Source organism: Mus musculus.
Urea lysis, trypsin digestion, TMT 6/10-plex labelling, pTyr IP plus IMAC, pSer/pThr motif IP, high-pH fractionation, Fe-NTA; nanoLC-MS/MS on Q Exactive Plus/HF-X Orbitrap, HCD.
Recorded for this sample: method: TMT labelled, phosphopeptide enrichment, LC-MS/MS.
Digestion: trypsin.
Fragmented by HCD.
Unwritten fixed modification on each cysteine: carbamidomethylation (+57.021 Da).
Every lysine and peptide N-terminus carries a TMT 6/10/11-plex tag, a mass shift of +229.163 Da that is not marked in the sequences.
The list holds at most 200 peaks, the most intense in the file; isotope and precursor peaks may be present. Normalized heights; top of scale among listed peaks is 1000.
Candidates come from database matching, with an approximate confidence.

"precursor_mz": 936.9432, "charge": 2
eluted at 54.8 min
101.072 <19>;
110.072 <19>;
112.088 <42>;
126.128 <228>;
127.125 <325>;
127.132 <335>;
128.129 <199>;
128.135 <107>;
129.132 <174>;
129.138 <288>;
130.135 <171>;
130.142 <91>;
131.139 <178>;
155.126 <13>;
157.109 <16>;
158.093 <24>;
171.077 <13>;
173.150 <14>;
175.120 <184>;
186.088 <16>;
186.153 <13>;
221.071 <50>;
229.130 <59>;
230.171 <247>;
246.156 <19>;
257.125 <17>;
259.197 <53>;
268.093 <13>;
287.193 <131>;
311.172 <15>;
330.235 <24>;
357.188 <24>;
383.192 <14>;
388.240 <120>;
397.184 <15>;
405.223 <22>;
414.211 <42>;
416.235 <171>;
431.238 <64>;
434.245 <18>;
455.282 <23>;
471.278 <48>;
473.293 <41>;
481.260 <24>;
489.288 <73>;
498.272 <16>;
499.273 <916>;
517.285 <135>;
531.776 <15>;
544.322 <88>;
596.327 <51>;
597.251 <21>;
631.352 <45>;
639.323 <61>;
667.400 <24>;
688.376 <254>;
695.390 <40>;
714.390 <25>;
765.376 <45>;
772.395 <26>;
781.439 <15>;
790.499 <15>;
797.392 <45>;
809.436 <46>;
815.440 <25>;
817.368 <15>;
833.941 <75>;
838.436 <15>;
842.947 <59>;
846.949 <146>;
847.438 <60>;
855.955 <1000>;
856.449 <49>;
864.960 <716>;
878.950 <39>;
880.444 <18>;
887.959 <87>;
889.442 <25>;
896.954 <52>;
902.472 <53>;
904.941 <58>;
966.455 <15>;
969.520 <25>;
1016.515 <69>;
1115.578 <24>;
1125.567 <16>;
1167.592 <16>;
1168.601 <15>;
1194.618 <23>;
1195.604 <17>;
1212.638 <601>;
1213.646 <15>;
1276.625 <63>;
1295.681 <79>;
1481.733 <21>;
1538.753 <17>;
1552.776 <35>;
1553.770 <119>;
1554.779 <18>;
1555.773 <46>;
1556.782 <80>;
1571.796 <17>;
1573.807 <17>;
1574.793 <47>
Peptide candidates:
#1 GET[Phospho]PVNSTM[Oxidation]SIGQAR: 0.99
Modifications: phosphorylation on T3 and oxidation on M9
Calculated monoisotopic mass: 1871.8651 Da
Mass error: +3.6 ppm
Share of listed intensity explained: 58%
Taxon: Mus musculus
Observed mass: 1871.872 Da
Order not fixed by the main ion series: P4-M9, G12-Q13
Ions assigned: b3-H3PO4 499.27; y12-CH4SO 1212.64; tag reporter 127.13; tag reporter 127.13; tag reporter 129.14; cleaved tag 230.17; tag reporter 126.13; tag reporter 128.13; y1 175.12; tag reporter 131.14; tag reporter 129.13; tag reporter 130.14; b2 416.24; b1 287.19; a2 388.24; tag reporter 128.14; tag reporter 130.14; y5 544.32; prec-H3PO4(2+) 887.96; y10-CH4SO 1016.52; y4 431.24; y12 1276.63; y2-NH3 229.13; prec-CH4SO(2+) 904.94; a1 259.20; y9-CH4SO 902.47; b4-H3PO4 596.33; b6-H3PO4 809.44; y6 631.35; y4-NH3 414.21; imm. R-NH3 112.09; b5-H3PO4 695.39; y8-CH4SO 815.44; y7-CH4SO 714.39; y11-CH4SO 1115.58; y1-NH3 158.09; y3-NH3 357.19; b3 597.25; y2 246.16; imm. Q 101.07; internal GQA 257.13; y1-H2O 157.11; y12-CH4SO+i 1213.65; internal PVN 311.17